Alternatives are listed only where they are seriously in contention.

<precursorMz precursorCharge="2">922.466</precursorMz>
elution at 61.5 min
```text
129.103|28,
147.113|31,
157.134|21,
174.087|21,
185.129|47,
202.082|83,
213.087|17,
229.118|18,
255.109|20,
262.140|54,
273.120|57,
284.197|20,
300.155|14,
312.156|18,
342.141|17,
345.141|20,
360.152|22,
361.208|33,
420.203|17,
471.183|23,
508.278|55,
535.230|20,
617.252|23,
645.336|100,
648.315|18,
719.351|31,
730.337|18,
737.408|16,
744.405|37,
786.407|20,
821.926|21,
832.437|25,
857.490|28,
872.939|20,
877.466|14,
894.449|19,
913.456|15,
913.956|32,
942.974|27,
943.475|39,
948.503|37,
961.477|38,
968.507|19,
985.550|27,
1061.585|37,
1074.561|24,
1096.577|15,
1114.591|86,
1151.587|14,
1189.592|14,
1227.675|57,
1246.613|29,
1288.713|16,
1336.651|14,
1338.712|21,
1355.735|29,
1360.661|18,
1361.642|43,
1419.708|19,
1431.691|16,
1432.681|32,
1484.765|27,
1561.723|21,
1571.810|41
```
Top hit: NSASEQIEQLVHFVDK [almost certain, 99%]
Modifications: none
Elemental formula: C80H126N22O28
Calculated monoisotopic mass: 1842.9112 Da
Matched intensity: 58%
Residues the ladder does not order: N1-S2
Interpreted peaks:
147.113 → y1
262.140 → y2
361.208 → y3
508.278 → y4
645.336 → y5
744.405 → y6
857.490 → y7
985.550 → y8
1114.591 → y9
1227.675 → y10
1355.735 → y11
1484.765 → y12
1571.810 → y13
786.407 → y13 2+
821.926 → y14 2+
202.082 → b2
273.120 → b3
360.152 → b4
617.252 → b6
730.337 → b7
1336.651 → b12
129.103 → y1-H2O
1096.577 → y9-H2O
1338.712 → y11-NH3
255.109 → b3-H2O
342.141 → b4-H2O
471.183 → b5-H2O
174.087 → a2
913.456 → prec-H2O 2+
913.956 → prec-NH3 2+
345.141 → internal SEQ

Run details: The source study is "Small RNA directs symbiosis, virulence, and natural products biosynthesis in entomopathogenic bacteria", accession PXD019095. The sample was sourced from Photorhabdus laumondii. Protease: trypsin. Run on Q Exactive.